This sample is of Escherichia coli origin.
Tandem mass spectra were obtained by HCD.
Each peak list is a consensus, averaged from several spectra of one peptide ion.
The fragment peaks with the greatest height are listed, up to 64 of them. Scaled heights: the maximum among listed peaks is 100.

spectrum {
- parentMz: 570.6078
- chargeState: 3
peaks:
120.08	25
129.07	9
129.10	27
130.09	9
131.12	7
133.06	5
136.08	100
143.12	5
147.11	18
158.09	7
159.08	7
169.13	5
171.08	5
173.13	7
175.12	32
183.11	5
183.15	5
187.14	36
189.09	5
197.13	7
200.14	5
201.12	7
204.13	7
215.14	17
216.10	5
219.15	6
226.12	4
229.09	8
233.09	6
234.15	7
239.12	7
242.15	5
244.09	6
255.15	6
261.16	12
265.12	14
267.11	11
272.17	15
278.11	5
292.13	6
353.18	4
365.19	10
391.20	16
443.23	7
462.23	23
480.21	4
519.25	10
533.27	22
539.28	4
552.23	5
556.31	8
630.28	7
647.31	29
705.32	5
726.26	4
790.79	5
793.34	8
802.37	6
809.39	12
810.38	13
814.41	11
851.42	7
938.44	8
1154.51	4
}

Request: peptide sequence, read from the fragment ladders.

With a charge of 3+, the precursor at m/z 570.6078 amounts to 1708.802 Da as a neutral molecule.

y ions: C-terminus first, starting mass water plus a proton (19.018):
y1 175.12: +156.10 = R
y3 391.20: +216.08 = a gap that fits C + L/I, or D + T, or E + S (order open)
y4 462.23: +71.03 = A
y5 533.27: +71.04 = A
y6 647.31: +114.04 = N
y7 810.38: +163.07 = Y
y8 938.44: +128.06 = Q
y10 1154.51: +216.07 = a gap that fits D + T, or E + S (order open)
Delta (MH+ - last y): 555.30 = a stretch of undetermined residues

b fragments, read from the N-terminus, starting with one proton (1.007):
b2 215.14: +214.13 = a gap that fits L/I + T (order open)
b4 443.23: +228.09 = a gap that fits M + P, or N + N (order open)
b5 556.31: +113.08 = L/I

These steps get as far as [gap 214.13][gap 228.09]L[gap 216.07]QYNAA[gap 216.08]R, leaving the gaps open. Any L could be I.

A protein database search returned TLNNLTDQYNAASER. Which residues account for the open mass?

- TL: calculated 214.132, observed 214.13
- NN: calculated 228.086, observed 228.09
- TD: calculated 216.075, observed 216.07
- SE: calculated 216.075, observed 216.08
Whole peptide: calculated 1708.802 Da, measured 1708.802.

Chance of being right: 0.99
Ions assigned: 175.12 [y1] | 391.20 [y3] | 462.23 [y4] | 533.27 [y5] | 647.31 [y6] | 810.38 [y7] | 938.44 [y8] | 1154.51 [y10] | 215.14 [b2] | 443.23 [b4] | 556.31 [b5] | 158.09 [y1-NH3] | 630.28 [y6-NH3] | 793.34 [y7-NH3] | 197.13 [b2-H2O] | 539.28 [b5-NH3] | 187.14 [a2] | 159.08 [internal AS] | 216.10 [internal DQ-CO] | 229.09 [internal NN] | 244.09 [internal DQ] | 278.11 [internal YN] | 292.13 [internal QY] | 136.08 [imm. Y]